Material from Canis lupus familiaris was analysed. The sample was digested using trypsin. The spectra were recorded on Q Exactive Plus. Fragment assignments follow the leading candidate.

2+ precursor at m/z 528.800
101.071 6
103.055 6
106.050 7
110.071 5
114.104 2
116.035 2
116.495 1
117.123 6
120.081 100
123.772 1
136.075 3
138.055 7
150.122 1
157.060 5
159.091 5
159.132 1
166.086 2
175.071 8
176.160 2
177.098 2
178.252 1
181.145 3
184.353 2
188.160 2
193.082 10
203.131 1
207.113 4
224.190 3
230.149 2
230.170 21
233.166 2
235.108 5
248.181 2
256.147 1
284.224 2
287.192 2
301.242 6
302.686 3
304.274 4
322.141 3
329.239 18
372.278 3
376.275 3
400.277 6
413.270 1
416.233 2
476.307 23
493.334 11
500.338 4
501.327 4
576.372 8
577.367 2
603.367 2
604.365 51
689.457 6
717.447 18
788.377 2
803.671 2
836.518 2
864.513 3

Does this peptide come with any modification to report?
Yes. On the peptide: a TMT 6/10/11-plex tag on the N-terminus.

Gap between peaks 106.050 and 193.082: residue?
Observed difference: 87.032. Matching residue: serine (S). Residue mass: 87.032.

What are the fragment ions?
101.071 imm(Q)
106.050 y1+
120.081 imm(F)
175.071 y2-H2O+
193.082 y2+
207.113 int FS-CO
230.170 tag ion
235.108 int FS
301.242 a1+
322.141 y3-H2O+
329.239 b1+
476.307 b2+
576.372 a3+
604.365 b3+
689.457 a4+
717.447 b4+
836.518 a5+
864.513 b5+

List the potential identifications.
[TMT6plex]-VFQLFSS - 0.98

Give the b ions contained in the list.
b1, b2, b3, b4 and b5.

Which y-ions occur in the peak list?
y1 and y2.